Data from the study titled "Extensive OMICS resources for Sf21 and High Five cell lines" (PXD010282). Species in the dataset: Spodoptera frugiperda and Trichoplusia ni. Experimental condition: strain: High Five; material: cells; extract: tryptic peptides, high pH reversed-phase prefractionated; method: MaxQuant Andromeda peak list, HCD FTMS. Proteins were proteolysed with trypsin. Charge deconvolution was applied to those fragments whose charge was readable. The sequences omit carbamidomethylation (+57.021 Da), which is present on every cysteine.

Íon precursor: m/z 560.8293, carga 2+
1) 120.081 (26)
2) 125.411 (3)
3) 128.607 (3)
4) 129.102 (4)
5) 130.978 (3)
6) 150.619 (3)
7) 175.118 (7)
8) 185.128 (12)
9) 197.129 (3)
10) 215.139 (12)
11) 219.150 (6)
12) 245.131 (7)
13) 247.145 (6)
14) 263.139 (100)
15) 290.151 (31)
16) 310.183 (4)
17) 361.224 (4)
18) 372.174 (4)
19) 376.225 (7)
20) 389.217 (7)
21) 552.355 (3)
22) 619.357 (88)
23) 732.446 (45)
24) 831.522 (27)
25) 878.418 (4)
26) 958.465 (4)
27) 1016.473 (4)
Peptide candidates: {"AAFVLPTFVR": 0.90}
Modified residues: none
Elemental formula: C55H85N13O12
Calculated mass: 1119.6441 Da
Mass error: -0.0 ppm
Bonds covered: 4 of 9
Taxon: Trichoplusia ni
Measured neutral mass: 1119.644 Da
Assignments:
ion	m/z
Imm-F	120.081
y1	175.118
internal-FV-CO	219.150
internal-FV	247.145
b3	290.151
y5++	310.183
a4	361.224
b4	389.217
y5	619.357
y6	732.446
y7	831.522